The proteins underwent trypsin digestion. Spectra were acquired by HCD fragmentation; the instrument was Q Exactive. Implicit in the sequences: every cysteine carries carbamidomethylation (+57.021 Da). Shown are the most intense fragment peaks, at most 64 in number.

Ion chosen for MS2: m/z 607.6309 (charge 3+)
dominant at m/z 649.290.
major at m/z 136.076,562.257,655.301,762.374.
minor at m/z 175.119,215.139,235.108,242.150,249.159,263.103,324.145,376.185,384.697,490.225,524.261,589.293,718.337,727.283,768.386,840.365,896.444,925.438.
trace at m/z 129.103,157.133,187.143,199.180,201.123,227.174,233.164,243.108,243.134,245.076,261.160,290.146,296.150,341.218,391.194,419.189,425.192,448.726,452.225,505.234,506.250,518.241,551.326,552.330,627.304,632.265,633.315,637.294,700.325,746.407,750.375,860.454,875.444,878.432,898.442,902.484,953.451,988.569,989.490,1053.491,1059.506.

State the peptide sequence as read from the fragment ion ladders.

Precursor m/z = 607.6309, charge = 3+, neutral mass = 1819.871 Da.

The y-ion series, read from the C-terminus, with a start of 19.018 (water plus a proton):
y1 175.119: +156.101 = R
y3 391.194: +216.075 = a gap that fits D + T, or E + S (order open)
y4 505.234: +114.040 = N
y5 562.257: +57.023 = G
y6 649.290: +87.033 = S
y7 762.374: +113.084 = L/I
y8 925.438: +163.064 = Y
y9 1053.491: +128.053 = Q
Delta mass, final y ion to intact peptide (MH+): 767.39 = residues left unassigned

For the b series, read from the N-terminus and start from a proton (1.007):
b2 324.145: +323.138 = a gap that fits H + W (order open)
b3 425.192: +101.047 = T
b4 524.261: +99.069 = V
b5 655.301: +131.040 = M
b6 768.386: +113.085 = L/I
b7 896.444: +128.058 = Q
b8 1059.506: +163.062 = Y

What the steps support is [gap 323.138]TVMLQYLSGN[gap 216.075]R; they leave the rest open. L is written for L/I.

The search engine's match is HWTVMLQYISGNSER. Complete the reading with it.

323.138 Da is HW, whose residues add up to 323.138.
216.075 Da is SE, whose residues add up to 216.075.
Whole peptide: calculated 1819.868 Da, measured 1819.871.

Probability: 0.99
Peak labels:
mz,ion
136.076,Imm-Y
175.119,y1
201.123,int. TV
242.150,int. LQ
296.150,a2
324.145,b2
384.697,b6++
391.194,y3
425.192,b3
448.726,b7++
505.234,y4
506.250,b4-H2O
518.241,y9-H2O++
524.261,b4
562.257,y5
627.304,a5
632.265,y6-NH3
637.294,b5-H2O
649.290,y6
655.301,b5
750.375,b6-H2O
762.374,y7
768.386,b6
878.432,b7-H2O
896.444,b7
925.438,y8
1053.491,y9
1059.506,b8